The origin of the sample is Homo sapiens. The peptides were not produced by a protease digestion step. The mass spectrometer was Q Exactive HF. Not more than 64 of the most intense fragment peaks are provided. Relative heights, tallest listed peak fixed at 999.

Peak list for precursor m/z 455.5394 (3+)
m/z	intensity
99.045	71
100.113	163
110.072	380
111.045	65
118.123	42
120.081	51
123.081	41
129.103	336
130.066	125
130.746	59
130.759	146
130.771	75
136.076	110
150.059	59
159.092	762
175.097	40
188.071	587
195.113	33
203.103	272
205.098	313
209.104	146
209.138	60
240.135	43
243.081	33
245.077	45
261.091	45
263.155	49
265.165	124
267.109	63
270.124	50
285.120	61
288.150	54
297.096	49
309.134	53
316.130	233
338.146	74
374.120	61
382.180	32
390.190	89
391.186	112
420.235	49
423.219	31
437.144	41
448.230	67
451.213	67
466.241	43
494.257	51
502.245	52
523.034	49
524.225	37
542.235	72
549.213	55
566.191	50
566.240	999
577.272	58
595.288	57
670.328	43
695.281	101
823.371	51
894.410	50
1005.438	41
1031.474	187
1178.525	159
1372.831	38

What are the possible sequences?
1. RMYDEKAHEW (0.99)

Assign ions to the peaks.
m/z 205.10: y1
m/z 542.24: y4
m/z 670.33: y5
m/z 288.15: b2
m/z 451.21: b3
m/z 566.24: b4
m/z 695.28: b5
m/z 823.37: b6
m/z 894.41: b7
m/z 1031.47: b8
m/z 316.13: y2-H2O
m/z 524.23: y4-H2O
m/z 391.19: y6-H2O^2
m/z 549.21: b4-NH3
m/z 423.22: a3
m/z 209.10: internal AH
m/z 245.08: internal DE
m/z 267.11: internal HE
m/z 338.15: internal AHE
m/z 466.24: internal EKAH
m/z 110.07: Imm-H
m/z 136.08: Imm-Y
m/z 159.09: Imm-W